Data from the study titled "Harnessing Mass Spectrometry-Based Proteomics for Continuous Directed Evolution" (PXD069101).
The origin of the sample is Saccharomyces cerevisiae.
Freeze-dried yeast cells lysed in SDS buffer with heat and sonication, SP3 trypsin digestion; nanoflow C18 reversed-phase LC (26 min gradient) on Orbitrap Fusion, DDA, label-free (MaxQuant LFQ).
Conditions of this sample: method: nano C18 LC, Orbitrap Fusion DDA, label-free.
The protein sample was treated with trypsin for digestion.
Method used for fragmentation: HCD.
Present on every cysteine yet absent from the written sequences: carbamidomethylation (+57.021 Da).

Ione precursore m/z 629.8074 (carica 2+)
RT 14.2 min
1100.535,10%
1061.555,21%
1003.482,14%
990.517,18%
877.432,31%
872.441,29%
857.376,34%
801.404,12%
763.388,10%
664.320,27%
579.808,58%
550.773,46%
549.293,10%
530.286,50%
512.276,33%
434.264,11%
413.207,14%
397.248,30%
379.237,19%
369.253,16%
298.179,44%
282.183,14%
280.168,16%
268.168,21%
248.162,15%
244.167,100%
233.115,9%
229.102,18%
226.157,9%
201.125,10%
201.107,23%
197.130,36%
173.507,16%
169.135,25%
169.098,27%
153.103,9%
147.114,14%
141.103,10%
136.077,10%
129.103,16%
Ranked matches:
1. GTPMAEELADPK (confidence 0.99)
Modified residues: none | Explained intensity: 28% | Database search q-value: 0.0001 | Neutral mass: 1257.600 Da | Order not fixed by the main ion series: G1-T2, E6-D10
Matched peaks: 244.167 -> y2, 550.773 -> y10^2, 872.441 -> y8, 129.103 -> y1-H2O, 413.207 -> y4-NH3, 1003.482 -> y9, 147.114 -> y1, 801.404 -> y7, 1100.535 -> y10, 226.157 -> y2-H2O